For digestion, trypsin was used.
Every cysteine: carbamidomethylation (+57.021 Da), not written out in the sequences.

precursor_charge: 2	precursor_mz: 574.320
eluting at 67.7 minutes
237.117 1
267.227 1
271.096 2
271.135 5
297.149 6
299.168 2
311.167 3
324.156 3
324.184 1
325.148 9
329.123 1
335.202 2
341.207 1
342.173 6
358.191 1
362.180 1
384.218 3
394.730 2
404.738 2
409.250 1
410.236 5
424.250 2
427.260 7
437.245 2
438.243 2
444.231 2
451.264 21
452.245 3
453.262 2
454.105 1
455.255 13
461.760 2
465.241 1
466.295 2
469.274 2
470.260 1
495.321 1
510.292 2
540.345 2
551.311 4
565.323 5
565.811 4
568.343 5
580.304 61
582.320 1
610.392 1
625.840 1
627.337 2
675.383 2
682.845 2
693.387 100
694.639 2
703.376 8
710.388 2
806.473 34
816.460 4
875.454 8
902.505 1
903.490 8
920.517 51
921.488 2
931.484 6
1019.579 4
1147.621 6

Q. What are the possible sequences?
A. AGVNLLEYLR, probability 99%

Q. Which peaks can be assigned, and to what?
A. 693.387 is y5; 580.304 is y4; 920.517 is y7; 806.473 is y6; 451.264 is y3; 455.255 is b5; 325.148 is b4-NH3; 903.490 is y7-NH3; 427.260 is a5; 342.173 is b4; 565.323 is prec-H2O(2+); 568.343 is b6; 271.135 is internal GVN; 1019.579 is y8; 551.311 is b6-NH3; 565.811 is prec-NH3(2+); 384.218 is internal GVNL; 452.245 is y7-NH3(2+); 675.383 is y5-H2O; 540.345 is a6; 437.245 is b5-H2O; 394.730 is y6-H2O(2+); 510.292 is y8(2+); 470.260 is internal NLLE; 902.505 is y7-H2O

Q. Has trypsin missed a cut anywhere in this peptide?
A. No missed sites.

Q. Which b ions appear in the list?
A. b4, b5 and b6.

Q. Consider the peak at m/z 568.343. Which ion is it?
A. m/z 568.343, ion b6, the first 6 residues (AGVNLL), charge 1+.